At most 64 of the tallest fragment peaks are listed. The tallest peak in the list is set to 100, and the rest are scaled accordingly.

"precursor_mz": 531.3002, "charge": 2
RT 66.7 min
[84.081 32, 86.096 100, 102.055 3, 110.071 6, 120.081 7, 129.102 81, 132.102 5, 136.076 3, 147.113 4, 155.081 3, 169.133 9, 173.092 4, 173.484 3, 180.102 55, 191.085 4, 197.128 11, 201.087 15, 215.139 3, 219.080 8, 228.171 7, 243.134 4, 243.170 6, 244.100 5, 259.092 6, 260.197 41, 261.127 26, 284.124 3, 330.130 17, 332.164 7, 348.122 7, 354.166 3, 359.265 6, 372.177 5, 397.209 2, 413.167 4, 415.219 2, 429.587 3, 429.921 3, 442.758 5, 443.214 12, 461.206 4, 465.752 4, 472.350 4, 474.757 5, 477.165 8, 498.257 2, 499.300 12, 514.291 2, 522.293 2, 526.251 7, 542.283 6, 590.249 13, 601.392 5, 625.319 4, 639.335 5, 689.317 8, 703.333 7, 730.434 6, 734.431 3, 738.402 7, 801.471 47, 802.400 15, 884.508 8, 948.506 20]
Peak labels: 132.10 = y(1) +L; 260.20 = y(2) +K; 359.27 = y(3) +V; 472.35 = y(4) +L; 601.39 = y(5) +E; 730.43 = y(6) +E; 801.47 = y(7) +A; 948.51 = y(8) +M[+15.9949]; 474.76 = y(8) 2+; 261.13 = b(2) +IM[+15.9949]; 332.16 = b(3) +A; 461.21 = b(4) +E; 590.25 = b(5) +E; 703.33 = b(6) +L; 802.40 = b(7) +V; 465.75 = b(8) 2+ +K; 243.17 = y(2)-NH3; 884.51 = y(8)-CH4SO; 442.76 = y(8)-CH4SO 2+; 197.13 = b(2)-CH4SO; 397.21 = b(4)-CH4SO; 526.25 = b(5)-CH4SO; 639.34 = b(6)-CH4SO; 738.40 = b(7)-CH4SO; 499.30 = precursor-CH4SO 2+; 522.29 = precursor-H2O 2+; 173.09 = internal AE-CO; 191.09 = internal M[+15.9949]A-CO; 201.09 = internal AE; 215.14 = internal EL-CO; 219.08 = internal M[+15.9949]A; 228.17 = internal VK; 243.13 = internal EL; 259.09 = internal EE; 330.13 = internal AEE; 348.12 = internal M[+15.9949]AE; 354.17 = internal EEL-H2O; 372.18 = internal EEL; 443.21 = internal AEEL; 477.17 = internal M[+15.9949]AEE; 84.08 = imm. K-NH3; 86.10 = imm. L/I; 102.06 = imm. E
Peptide matches:
* IM[+15.9949]AEELVKL, high
PTMs: oxidation on M2 | Chemical formula: C47H84N10O15S | Theoretical neutral mass: 1060.5838 Da | Intensity explained: 71% | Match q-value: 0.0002 | Protein: TATA element modulatory factor (TMF1, P82094) | Protein positions: 1016-1024 | Species: Homo sapiens | Precursor neutral mass: 1060.586 Da

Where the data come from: Derived from Homo sapiens. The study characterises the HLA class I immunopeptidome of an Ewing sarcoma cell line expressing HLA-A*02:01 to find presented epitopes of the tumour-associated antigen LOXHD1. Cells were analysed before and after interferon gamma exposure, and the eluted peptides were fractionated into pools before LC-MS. Keep in mind that nobody digested this sample with a protease before measuring it. The instrument was Orbitrap Fusion, and the fragmentation method was HCD.